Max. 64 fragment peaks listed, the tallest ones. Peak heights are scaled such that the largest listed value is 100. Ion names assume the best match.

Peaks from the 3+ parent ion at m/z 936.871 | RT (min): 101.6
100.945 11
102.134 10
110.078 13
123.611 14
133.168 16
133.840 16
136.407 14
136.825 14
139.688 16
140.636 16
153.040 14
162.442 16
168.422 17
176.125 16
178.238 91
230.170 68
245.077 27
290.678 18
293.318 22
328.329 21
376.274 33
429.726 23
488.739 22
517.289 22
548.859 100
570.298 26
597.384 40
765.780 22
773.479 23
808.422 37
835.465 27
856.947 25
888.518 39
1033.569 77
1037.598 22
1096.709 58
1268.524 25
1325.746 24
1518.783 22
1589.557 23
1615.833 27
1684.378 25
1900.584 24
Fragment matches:
mz,ion
230.170,intact tag
376.274,y1
517.289,y8++
548.859,b6++
597.384,b7++
773.479,b11++
808.422,y14++
856.947,y15++
888.518,b13++
1033.569,y8
1096.709,b6
1518.783,y13
1615.833,y14
Proposed peptides:
#1 (tmt)-GPELLK(tmt)PPPASTEPSSDLASK(tmt), 90%
Theoretical neutral mass: 2807.5889 Da; Share of listed intensity explained: 47%; Cleavages seen: 6 of 20; Neutral mass: 2807.591 Da; Residues whose order the peaks leave open: G1-K6, P9-S11, T12-E13, P14-S20

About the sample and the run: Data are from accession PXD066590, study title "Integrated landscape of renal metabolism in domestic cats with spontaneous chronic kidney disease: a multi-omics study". Sampled organism(s): Felis catus. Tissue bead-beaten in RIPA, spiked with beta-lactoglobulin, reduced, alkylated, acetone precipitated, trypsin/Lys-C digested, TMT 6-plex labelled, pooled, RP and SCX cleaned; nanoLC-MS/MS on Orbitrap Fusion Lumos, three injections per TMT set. The sample: material: kidney cortex. Proteins were digested with trypsin. Mass spectrometer: Orbitrap Fusion Lumos.